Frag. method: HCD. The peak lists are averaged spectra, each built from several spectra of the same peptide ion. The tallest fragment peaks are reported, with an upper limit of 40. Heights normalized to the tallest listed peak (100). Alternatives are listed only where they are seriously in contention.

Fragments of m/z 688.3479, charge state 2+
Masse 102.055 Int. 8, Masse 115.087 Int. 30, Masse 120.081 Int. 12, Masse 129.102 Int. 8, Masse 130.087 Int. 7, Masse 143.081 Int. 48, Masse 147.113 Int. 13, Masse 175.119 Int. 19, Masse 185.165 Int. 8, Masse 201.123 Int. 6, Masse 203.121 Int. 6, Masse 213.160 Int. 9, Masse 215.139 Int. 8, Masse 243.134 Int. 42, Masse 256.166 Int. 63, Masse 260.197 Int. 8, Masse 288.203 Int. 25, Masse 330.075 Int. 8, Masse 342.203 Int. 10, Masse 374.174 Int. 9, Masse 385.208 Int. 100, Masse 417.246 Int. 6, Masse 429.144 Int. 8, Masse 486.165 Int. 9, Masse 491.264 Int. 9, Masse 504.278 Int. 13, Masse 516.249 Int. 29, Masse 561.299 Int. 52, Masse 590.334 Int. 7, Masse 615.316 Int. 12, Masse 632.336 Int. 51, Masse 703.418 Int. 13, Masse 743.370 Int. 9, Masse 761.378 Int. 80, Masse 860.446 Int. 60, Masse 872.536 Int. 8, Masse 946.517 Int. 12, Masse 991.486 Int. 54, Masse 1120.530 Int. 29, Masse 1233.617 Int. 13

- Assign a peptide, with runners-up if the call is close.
  (carb)-VLEMVEAGSELR
Confidence in the match: 0.99

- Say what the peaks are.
  385.208  b3
761.378  y7
256.166  b2
860.446  y8
991.486  y9
561.299  y5
632.336  y6
143.081  b1
243.134  int LE
115.087  a1
1120.530  y10
516.249  b4
288.203  y2
175.119  y1
1233.617  y11
504.278  y4
615.316  b5
743.370  y7-H2O
374.174  int LEM
215.139  int LE-CO
102.055  imm E
417.246  y3

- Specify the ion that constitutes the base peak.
  At m/z 385.208 the ion is b3, which denotes the first 3 residues (VLE), charge 1+.

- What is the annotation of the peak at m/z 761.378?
  m/z 761.378, ion y7, the last 7 residues (EAGSELR), charge 1+.